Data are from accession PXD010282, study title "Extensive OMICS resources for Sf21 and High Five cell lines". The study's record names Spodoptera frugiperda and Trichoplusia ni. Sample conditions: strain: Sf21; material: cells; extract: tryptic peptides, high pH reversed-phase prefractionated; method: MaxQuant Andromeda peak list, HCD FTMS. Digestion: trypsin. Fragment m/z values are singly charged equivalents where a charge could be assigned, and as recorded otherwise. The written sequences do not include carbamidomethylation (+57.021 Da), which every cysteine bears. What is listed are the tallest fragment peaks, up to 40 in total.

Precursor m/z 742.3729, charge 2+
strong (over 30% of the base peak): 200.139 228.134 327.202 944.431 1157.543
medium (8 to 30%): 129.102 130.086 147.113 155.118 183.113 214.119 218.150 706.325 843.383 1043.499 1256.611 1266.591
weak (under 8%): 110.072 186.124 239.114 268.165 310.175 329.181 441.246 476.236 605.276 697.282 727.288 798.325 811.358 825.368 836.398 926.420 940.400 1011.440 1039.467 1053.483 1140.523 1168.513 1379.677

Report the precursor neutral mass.
From (m/z − 1.00728) × 2 we get 1482.731 Da.

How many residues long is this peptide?
Residue count: 13.

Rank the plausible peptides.
NLVNVTHTEEEAK (very high, 99%)

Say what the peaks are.
imm(H) (110.072) | y1-18 (129.102) | y1-17 (130.086) | y1 (147.113) | int VN-28 (186.124) | a2 (200.139) | int VN (214.119) | y2 (218.150) | b2 (228.134) | int TH (239.114) | b3-17 (310.175) | b3 (327.202) | y3-18 (329.181) | b4 (441.246) | y4 (476.236) | y5 (605.276) | y6 (706.325) | y7-18 (825.368) | y7 (843.383) | y8-18 (926.420) | y8 (944.431) | y9 (1043.499) | y10-17 (1140.523) | y10 (1157.543) | y11 (1256.611) | b11 (1266.591)

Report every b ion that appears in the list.
b2, b3, b4 and b11.

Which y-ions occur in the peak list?
y1, y2, y4, y5, y6, y7, y8, y9, y10 and y11.

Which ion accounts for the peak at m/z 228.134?
m/z 228.134 is due to b2, that is, the first 2 residues (NL), charge 1+.

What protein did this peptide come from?
Cytochrome c1, heme protein, mitochondrial (LOC126910667, A0A2H1WKT8, Spodoptera frugiperda), residues 132 to 144 (other genes whose proteins hold it: 1).